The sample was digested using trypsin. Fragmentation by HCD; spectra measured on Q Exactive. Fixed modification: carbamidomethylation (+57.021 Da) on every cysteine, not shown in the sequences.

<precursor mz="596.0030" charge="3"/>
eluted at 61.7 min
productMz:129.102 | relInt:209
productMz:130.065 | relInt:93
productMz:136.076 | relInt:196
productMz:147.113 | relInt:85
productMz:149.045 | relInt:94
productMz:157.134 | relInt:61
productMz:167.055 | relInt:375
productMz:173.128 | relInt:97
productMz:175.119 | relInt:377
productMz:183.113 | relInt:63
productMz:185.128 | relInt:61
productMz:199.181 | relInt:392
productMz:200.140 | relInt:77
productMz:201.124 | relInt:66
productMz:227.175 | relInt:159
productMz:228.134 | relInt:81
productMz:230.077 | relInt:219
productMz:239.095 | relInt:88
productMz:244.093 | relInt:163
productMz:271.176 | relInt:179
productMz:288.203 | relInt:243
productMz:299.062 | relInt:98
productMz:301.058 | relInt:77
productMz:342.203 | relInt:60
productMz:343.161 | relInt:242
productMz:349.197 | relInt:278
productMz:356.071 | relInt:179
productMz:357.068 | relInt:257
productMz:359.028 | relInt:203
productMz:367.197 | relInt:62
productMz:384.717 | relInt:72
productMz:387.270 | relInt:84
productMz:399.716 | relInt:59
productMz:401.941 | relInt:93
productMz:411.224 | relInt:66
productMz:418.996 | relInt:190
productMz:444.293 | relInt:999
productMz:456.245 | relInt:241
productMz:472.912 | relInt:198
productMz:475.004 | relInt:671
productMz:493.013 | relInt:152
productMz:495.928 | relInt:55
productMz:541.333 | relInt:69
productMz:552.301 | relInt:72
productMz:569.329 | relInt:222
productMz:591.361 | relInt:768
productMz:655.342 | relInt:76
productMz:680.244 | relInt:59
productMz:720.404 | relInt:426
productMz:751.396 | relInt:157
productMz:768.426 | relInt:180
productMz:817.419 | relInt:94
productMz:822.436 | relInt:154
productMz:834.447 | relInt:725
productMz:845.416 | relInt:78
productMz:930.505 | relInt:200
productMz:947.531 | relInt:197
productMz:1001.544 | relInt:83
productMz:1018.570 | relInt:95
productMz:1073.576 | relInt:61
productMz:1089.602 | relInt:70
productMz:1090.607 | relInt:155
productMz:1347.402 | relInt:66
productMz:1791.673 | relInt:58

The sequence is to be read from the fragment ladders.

The precursor m/z of 596.0030 at charge 3+ translates to a neutral mass of 1784.987 Da.

In the y series, reading runs from the C-terminus and begins at water plus a proton (19.018):
y1 175.119: +156.101 = R
y2 288.203: +113.084 = L/I
y3 387.270: +99.067 = V
y4 444.293: +57.023 = G
y5 591.361: +147.068 = F
y6 720.404: +129.043 = E
y7 834.447: +114.043 = N
y8 947.531: +113.084 = L/I
y9 1018.570: +71.039 = A
y10 1089.602: +71.032 = A
Going from the last y ion to the whole peptide (MH+): 696.39 = a gap, left open

Here is the b series, read from the N-terminus and starting from a proton (1.007):
b2 227.175: +226.168 = perhaps L/I + L/I
b3 342.203: +115.028 = D
b4 456.245: +114.042 = N
b5 569.329: +113.084 = L/I
b7 768.426: +199.097 = possibly A + Q

Joining the ladders at b 569.329 and y 1089.602: 128.07 = Q

Together the steps give [gap 226.168]DNLQAALNEFGVLR, with each open stretch written as its mass. I and L are not distinguished.

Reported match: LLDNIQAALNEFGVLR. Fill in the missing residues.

- LL: calculated 226.168, observed 226.168
The whole peptide comes to 1784.978 Da, against 1784.987 measured.

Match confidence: 99%
Peaks accounted for: {"444.293": "y(4)", "591.361": "y(5)", "834.447": "y(7)", "720.404": "y(6)", "199.181": "a(2)", "175.119": "y(1)", "288.203": "y(2)", "343.161": "internal LDN", "456.245": "b(4)", "569.329": "b(5)", "230.077": "internal DN", "930.505": "y(8)-NH3", "947.531": "y(8)", "768.426": "b(7)", "271.176": "y(2)-NH3", "244.093": "internal NE", "227.175": "b(2)", "751.396": "b(7)-NH3", "822.436": "b(8)-NH3", "1018.570": "y(9)", "817.419": "y(7)-NH3", "387.270": "y(3)", "1001.544": "y(9)-NH3", "228.134": "internal NI", "200.140": "internal NI-CO", "552.301": "b(5)-NH3", "1089.602": "y(10)", "541.333": "a(5)", "157.134": "internal AL-CO", "185.128": "internal AL", "342.203": "b(3)"}